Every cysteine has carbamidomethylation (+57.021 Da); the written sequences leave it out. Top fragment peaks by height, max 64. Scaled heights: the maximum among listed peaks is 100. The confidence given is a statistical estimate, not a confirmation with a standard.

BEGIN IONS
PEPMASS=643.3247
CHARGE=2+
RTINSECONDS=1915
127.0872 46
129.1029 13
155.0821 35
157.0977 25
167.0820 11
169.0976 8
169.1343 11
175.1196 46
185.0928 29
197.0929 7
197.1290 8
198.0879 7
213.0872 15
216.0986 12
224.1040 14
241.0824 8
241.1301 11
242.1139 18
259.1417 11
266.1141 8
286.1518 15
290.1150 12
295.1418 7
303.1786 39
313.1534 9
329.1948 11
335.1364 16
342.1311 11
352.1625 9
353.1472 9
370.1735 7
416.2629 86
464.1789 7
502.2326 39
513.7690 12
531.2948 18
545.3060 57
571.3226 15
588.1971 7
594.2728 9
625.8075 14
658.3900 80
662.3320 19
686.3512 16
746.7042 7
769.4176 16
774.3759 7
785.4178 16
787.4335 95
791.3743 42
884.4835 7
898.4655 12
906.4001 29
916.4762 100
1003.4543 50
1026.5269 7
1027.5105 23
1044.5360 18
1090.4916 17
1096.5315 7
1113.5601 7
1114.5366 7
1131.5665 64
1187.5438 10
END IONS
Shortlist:
  GPSQEELEIQR	almost certain, 99%
Modified residues: none; Elemental formula: C53H88N16O21; Calculated monoisotopic mass: 1284.6310 Da; Precursor mass error: +3.0 ppm; Share of listed intensity explained: 65%; Cleavages seen: 9 of 10; Order not shown by the fragments: G1-P2
Fragment ions: 127.0872 = a2, 155.0821 = b2, 157.0977 = internal PS-CO, 167.0820 = internal PS-H2O, 175.1196 = y1, 185.0928 = internal PS, 198.0879 = internal SQ-H2O, 216.0986 = internal SQ, 224.1040 = b3-H2O, 242.1139 = b3, 286.1518 = y2-NH3, 295.1418 = internal PSQ-H2O, 303.1786 = y2, 313.1534 = internal PSQ, 352.1625 = b4-H2O, 353.1472 = b4-NH3, 370.1735 = b4, 416.2629 = y3, 513.7690 = y8-H2O²⁺, 545.3060 = y4, 658.3900 = y5, 769.4176 = y6-H2O, 787.4335 = y6, 898.4655 = y7-H2O, 916.4762 = y7, 1026.5269 = y8-H2O, 1027.5105 = y8-NH3, 1044.5360 = y8, 1113.5601 = y9-H2O, 1114.5366 = y9-NH3, 1131.5665 = y9

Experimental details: Sample organism: Homo sapiens. Fragmented using HCD.